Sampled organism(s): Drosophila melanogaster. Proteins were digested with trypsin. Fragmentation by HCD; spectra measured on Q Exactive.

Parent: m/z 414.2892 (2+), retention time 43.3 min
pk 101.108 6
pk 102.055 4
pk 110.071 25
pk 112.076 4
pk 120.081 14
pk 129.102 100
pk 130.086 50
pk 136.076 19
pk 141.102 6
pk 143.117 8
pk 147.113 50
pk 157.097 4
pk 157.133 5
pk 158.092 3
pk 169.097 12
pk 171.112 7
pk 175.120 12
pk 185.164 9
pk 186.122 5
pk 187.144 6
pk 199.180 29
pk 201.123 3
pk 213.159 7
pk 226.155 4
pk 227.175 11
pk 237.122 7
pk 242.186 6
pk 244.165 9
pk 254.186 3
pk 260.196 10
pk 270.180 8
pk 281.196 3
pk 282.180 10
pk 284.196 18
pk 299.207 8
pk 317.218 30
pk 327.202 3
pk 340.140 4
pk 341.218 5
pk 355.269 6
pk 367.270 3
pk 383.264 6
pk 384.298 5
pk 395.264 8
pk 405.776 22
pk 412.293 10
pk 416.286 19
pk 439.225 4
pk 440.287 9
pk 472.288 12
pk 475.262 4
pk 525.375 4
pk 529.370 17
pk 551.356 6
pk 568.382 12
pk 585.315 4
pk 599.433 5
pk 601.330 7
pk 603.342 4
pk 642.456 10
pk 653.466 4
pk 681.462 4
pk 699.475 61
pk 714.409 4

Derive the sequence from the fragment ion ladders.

Precursor: m/z 414.2892; charge: 2+; neutral mass: 826.564 Da.

y-ion series, C-terminus onward, starting at 19.018 (water plus a proton):
y1 147.113: +128.095 = K
y2 260.196: +113.083 = L/I
y3 317.218: +57.022 = G
y4 416.286: +99.068 = V
y5 529.370: +113.084 = L/I
y6 642.456: +113.086 = L/I
y7 699.475: +57.019 = G
Delta mass, final y ion to intact peptide (MH+): 128.10 = K

b series (read from the N-terminus; start 1.007, a proton):
b2 186.122: +185.115 = a gap, perhaps G + K
b3 299.207: +113.085 = L/I
b4 412.293: +113.086 = L/I
b? 568.382: +156.089 = a gap, perhaps R, or G + V
b? 681.462: +113.080 = L/I
Step from the final b ion to the whole peptide (MH+ - H2O): 128.10 = K

Match = KGILVGLK, mass (calc.) = 826.564 Da. These steps cannot tell L from I.

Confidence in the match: 99%
Ion assignments:
m/z 129.102: y1-H2O
m/z 699.475: y7
m/z 130.086: y1-NH3
m/z 147.113: y1
m/z 317.218: y3
m/z 199.180: IL-CO internal
m/z 405.776: prec-NH3^2
m/z 416.286: y4
m/z 284.196: GIL internal
m/z 529.370: y5
m/z 568.382: b6
m/z 169.097: b2-NH3
m/z 227.175: IL internal
m/z 282.180: b3-NH3
m/z 260.196: y2
m/z 642.456: y6
m/z 412.293: b4
m/z 185.164: LV-CO internal
m/z 395.264: b4-NH3
m/z 270.180: LVG internal
m/z 143.117: GI-CO internal
m/z 299.207: b3
m/z 171.112: GI internal
m/z 213.159: LV internal
m/z 551.356: b6-NH3
m/z 242.186: y2-H2O
m/z 383.264: GILV internal
m/z 101.108: a1
m/z 186.122: b2
m/z 384.298: a4
m/z 681.462: b7
m/z 157.097: VG internal
m/z 653.466: a7
m/z 281.196: b3-H2O